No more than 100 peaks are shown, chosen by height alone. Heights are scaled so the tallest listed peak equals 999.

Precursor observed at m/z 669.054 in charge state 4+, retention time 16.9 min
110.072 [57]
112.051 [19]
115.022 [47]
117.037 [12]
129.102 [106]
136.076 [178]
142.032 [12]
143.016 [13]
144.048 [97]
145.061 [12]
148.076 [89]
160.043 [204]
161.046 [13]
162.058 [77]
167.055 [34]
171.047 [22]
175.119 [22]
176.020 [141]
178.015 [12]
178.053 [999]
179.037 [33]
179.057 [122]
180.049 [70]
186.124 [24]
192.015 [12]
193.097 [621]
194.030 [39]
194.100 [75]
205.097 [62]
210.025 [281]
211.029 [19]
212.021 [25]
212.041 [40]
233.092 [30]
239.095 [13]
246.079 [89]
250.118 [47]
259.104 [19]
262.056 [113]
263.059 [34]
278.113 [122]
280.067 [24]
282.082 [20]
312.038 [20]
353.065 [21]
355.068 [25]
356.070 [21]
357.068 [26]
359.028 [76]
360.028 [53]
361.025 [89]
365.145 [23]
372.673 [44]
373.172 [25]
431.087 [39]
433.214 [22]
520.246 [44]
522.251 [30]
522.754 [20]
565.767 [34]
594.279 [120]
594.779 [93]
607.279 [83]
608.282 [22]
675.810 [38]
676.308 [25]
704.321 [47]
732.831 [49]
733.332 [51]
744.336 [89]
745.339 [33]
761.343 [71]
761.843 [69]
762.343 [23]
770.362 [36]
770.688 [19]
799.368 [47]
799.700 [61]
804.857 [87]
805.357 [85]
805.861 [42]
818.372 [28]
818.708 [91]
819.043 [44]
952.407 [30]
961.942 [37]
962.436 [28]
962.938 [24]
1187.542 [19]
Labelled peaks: a1+ = 193.097, immonium Y = 136.076, b2+ = 278.113, y14++ = 594.279, y14++ M+1 = 594.779, y8+ = 744.336, y19++ = 804.857, y19++ M+1 = 805.357, y7+ = 607.279, a1+ M+1 = 194.100, y18++ = 761.343, y18++ M+1 = 761.843, y29+++ M+1 = 799.700, immonium H = 110.072, b8-H2O+ = 733.332, y17++ = 732.831, a2+ = 250.118, y16++ = 704.321, y29+++ = 799.368, y8++ = 372.673, y6+ = 520.246, y19++ M+2 = 805.861, y15++ = 675.810, y23++ = 961.942, y28+++ = 770.362, y13++ = 565.767, y8+ M+1 = 745.339, b11+ = 952.407, y12++ = 522.251, y30+++ = 818.372, y23++ M+1 = 962.436, y15++ M+1 = 676.308, y8++ M+1 = 373.172, y23++ M+2 = 962.938, b3+ = 365.145, y18++ M+2 = 762.343, y5+ = 433.214, y7+ M+1 = 608.282, y1+ = 175.119, y12++ M+1 = 522.754, internal-GSGG = 259.104, y14+ = 1187.542
Assignment: [Carbamidomethyl]-YGSGGGSKGGSISGGGYGSGGGKHSSGGGSR - medium, 80%; else none of these - very low, 20%
Observed mass: 2672.187 Da

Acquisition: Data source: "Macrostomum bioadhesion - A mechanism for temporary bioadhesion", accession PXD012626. Material from Macrostomum lignano was analysed. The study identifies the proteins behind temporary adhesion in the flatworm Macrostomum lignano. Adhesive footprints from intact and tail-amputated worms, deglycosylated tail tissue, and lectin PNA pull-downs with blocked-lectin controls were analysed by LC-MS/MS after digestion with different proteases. Experimental condition: strain: DV1; material: adhesive footprints. The protease here was trypsin. Recorded with HCD fragmentation (instrument: Q Exactive).